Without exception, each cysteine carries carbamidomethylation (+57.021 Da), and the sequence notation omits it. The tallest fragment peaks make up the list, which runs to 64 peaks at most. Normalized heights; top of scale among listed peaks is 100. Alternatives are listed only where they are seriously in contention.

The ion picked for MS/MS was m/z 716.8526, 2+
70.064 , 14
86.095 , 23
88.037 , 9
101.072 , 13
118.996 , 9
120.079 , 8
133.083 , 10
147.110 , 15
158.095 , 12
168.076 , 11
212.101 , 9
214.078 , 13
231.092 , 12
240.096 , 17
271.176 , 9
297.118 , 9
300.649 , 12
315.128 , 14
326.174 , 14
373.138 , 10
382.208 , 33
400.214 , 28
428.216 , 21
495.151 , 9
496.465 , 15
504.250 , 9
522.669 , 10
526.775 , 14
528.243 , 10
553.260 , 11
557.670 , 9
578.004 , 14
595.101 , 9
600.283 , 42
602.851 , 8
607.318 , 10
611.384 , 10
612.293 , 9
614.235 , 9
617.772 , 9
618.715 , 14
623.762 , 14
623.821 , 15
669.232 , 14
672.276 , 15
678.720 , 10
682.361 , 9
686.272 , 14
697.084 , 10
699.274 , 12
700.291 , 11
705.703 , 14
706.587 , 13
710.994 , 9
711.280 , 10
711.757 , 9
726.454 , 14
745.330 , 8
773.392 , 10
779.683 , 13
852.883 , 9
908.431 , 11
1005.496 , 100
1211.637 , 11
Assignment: EGAGLPEDAGELFK
Certainty: 0.90
Modifications: none
Calculated monoisotopic mass: 1431.6882 Da
Share of listed intensity explained: 27%
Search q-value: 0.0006
Measured neutral mass: 1431.691 Da
Matched peaks:
70.064 , 14 <Imm-P>
86.095 , 23 <Imm-L/I>
88.037 , 9 <?>
101.072 , 13 <?>
118.996 , 9 <?>
120.079 , 8 <Imm-F>
133.083 , 10 <?>
147.110 , 15 <y(1)+>
158.095 , 12 <?>
168.076 , 11 <?>
212.101 , 9 <?>
214.078 , 13 <?>
231.092 , 12 <?>
240.096 , 17 <b(3)-H2O+>
271.176 , 9 <?>
297.118 , 9 <b(4)-H2O+>
300.649 , 12 <?>
315.128 , 14 <b(4)+>
326.174 , 14 <?>
373.138 , 10 <?>
382.208 , 33 <?>
400.214 , 28 <?>
428.216 , 21 <b(5)+>
495.151 , 9 <?>
496.465 , 15 <?>
504.250 , 9 <?>
522.669 , 10 <?>
526.775 , 14 <?>
528.243 , 10 <?>
553.260 , 11 <?>
557.670 , 9 <?>
578.004 , 14 <?>
595.101 , 9 <?>
600.283 , 42 <?>
602.851 , 8 <?>
607.318 , 10 <?>
611.384 , 10 <?>
612.293 , 9 <?>
614.235 , 9 <?>
617.772 , 9 <?>
618.715 , 14 <?>
623.762 , 14 <?>
623.821 , 15 <y(12)++>
669.232 , 14 <?>
672.276 , 15 <?>
678.720 , 10 <?>
682.361 , 9 <?>
686.272 , 14 <?>
697.084 , 10 <?>
699.274 , 12 <?>
700.291 , 11 <?>
705.703 , 14 <?>
706.587 , 13 <?>
710.994 , 9 <?>
711.280 , 10 <?>
711.757 , 9 <?>
726.454 , 14 <?>
745.330 , 8 <?>
773.392 , 10 <?>
779.683 , 13 <?>
852.883 , 9 <?>
908.431 , 11 <y(8)+>
1005.496 , 100 <y(9)+>
1211.637 , 11 <?>

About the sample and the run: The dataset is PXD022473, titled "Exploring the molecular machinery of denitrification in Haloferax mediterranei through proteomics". Sample organism: Haloferax mediterranei ATCC 33500. Conditions of this sample: strain: R-4 (ATCC 33500); material: membrane fraction (detergent micelles); genotype: wild type; treatment: anaerobic with 50 mM nitrate (denitrifying); time: 6 days anaerobic incubation; medium: 20% salt water with 0.5% yeast extract; extract: Triton X-100 solubilised membrane proteins; method: reversed-phase peptide LC, positive ESI QTOF, Auto MS/MS. The enzyme used for digestion was trypsin. Peptide fragmentation: CID.